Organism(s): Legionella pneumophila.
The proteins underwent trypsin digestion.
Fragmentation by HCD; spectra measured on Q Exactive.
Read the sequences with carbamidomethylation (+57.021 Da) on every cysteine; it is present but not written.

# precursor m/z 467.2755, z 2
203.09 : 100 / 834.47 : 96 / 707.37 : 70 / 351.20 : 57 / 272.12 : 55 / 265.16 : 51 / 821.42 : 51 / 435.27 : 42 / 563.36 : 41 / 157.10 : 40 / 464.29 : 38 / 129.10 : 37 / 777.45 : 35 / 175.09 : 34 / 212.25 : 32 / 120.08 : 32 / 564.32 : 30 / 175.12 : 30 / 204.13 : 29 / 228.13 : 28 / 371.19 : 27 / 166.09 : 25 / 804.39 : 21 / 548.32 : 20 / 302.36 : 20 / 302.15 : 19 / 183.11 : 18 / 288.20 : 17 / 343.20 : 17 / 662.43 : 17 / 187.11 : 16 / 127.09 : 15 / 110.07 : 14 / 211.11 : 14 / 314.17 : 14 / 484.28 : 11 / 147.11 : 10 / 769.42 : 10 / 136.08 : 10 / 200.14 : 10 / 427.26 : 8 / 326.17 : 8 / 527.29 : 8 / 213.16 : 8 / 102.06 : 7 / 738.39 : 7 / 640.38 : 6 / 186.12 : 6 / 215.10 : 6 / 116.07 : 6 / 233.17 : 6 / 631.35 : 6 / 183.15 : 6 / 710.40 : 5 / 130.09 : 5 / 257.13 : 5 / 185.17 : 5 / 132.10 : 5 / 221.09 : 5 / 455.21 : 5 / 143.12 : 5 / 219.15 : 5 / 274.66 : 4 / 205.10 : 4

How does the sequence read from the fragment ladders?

Precursor m/z 467.2755, charge 2+, neutral mass 932.536 Da.

With water plus a proton (19.018) as the starting point, the y ladder from the C-terminus reads:
y1 147.11: +128.09 = K
y2 204.13: +57.02 = G
y3 351.20: +147.07 = F
y4 464.29: +113.09 = L/I
y5 563.36: +99.07 = V
y6 662.43: +99.07 = V
y7 777.45: +115.02 = D
y8 834.47: +57.02 = G
End of the y ladder to MH+: 99.07 = V

The b ions, taken from the N-terminus, build up from a proton (1.007):
b? 157.10: +156.09 = possibly R, or G + V (order not shown)
b? 272.12: +115.02 = D
b? 371.19: +99.07 = V

The match is VGDVVLFGK (calculated mass 932.533 Da). The ladders do not distinguish L from I.

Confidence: 0.99
Ions assigned: 120.08 is imm. F, 129.10 is a2, 130.09 is y1-NH3, 147.11 is y1, 157.10 is b2, 186.12 is y2-H2O, 187.11 is y2-NH3, 204.13 is y2, 272.12 is b3, 314.17 is internal DVV, 343.20 is a4, 351.20 is y3, 371.19 is b4, 427.26 is internal DVVL, 464.29 is y4, 563.36 is y5, 662.43 is y6, 769.42 is b8-H2O, 777.45 is y7, 834.47 is y8